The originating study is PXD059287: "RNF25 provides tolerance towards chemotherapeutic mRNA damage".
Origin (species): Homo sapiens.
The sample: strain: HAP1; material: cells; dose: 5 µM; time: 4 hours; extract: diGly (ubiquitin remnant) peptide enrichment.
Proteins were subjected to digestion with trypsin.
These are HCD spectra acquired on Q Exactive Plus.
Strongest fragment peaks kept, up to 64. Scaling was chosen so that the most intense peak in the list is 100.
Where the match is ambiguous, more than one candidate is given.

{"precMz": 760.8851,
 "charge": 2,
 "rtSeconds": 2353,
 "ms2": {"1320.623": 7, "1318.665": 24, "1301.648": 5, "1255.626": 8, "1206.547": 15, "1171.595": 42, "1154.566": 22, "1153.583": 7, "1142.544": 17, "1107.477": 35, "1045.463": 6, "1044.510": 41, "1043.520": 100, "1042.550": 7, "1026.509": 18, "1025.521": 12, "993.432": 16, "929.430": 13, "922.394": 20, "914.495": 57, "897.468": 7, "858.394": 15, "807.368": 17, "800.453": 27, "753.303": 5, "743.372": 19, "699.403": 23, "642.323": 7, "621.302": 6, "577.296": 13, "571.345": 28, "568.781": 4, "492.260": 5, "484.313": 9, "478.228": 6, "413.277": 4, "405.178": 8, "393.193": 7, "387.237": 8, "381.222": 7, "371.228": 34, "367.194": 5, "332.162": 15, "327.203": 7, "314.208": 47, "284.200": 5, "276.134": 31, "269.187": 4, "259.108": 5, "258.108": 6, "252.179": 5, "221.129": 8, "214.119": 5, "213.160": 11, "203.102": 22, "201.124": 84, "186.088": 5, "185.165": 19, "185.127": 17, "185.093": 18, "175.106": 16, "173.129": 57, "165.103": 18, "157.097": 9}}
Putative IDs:
1) TTFQENTQSISVR[Label:13C(6)15N(4)] | 0.99
Modifications: a heavy SILAC label on R13; Formula: C57[13C]6H103N15[15N]4O24; Calculated monoisotopic mass: 1519.7506 Da; Organism: Homo sapiens; Observed mass: 1519.756 Da; Residues whose order the peaks leave open: none
Interpreted peaks:
m/z 201.12: int(SI)
m/z 914.50: y8
m/z 173.13: int(SI-28)
m/z 1171.60: y10
m/z 371.23: y3
m/z 276.13: int(FQ)
m/z 571.35: y5
m/z 800.45: y7
m/z 1318.67: y11
m/z 699.40: y6
m/z 203.10: b2
m/z 1154.57: y10-17
m/z 1026.51: y9-17
m/z 185.09: b2-18
m/z 185.13: y1
m/z 175.11: a2
m/z 332.16: b3-18
m/z 577.30: y10-18^2+
m/z 1025.52: y9-18
m/z 484.31: y4
m/z 405.18: int(FQE)
m/z 897.47: y8-17
m/z 1153.58: y10-18
m/z 478.23: b4
m/z 258.11: int(QE)
m/z 1301.65: y11-17
m/z 284.20: y2